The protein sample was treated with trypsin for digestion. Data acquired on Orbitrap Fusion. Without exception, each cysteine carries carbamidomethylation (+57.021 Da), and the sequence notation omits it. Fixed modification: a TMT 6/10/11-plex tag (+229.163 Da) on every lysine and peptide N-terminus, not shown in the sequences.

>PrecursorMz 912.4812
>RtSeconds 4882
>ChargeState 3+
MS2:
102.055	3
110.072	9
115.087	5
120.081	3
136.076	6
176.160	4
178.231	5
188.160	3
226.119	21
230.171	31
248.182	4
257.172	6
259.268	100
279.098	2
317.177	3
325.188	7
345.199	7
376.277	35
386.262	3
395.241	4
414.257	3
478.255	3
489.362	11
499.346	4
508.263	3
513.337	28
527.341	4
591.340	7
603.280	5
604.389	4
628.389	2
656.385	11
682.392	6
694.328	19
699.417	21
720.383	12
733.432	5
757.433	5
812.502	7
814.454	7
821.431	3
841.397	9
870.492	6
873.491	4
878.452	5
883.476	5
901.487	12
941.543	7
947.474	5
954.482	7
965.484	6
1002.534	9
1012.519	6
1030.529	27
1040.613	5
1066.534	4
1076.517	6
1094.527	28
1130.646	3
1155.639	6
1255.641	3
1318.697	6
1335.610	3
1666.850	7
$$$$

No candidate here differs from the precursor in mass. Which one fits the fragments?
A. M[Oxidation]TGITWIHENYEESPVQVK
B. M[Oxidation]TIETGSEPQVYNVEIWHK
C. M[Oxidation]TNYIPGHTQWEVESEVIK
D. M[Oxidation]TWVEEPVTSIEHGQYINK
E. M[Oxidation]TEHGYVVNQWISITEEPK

M[Oxidation]TIETGSEPQVYNVEIWHK, labeled B. Matched b and y fragment ions: 2 for A, 14 for B, 4 for C, 2 for D and 2 for E.

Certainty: 90%
Peak labels:
E immonium 102.055
H immonium 110.072
Y immonium 136.076
whole tag 230.171
y2^2 257.172
PQV internal 325.188
y1 376.277
b2-64 414.257
b2 478.255
y2 513.337
b3-64 527.341
b3 591.340
b4-64 656.385
y3-17 682.392
y3 699.417
b4 720.383
b5-64 757.433
y4 812.502
b6-64 814.454
b5 821.431
b6 878.452
b7-64 901.487
y5 941.543
b7-18 947.474
b7 965.484
b8-64 1030.529
y6 1040.613
a8 1066.534
b8-18 1076.517
b8 1094.527
b10-64 1255.641
Apparently also in the isolation window: DYADFLHEDLK, 2+, precursor 912.48. Ions: y2 489.362, b2 508.263, y3 604.389, b4 694.328, y4 733.432, b5 841.397, y5 870.492, b6 954.482, y7 1130.646, b9 1335.610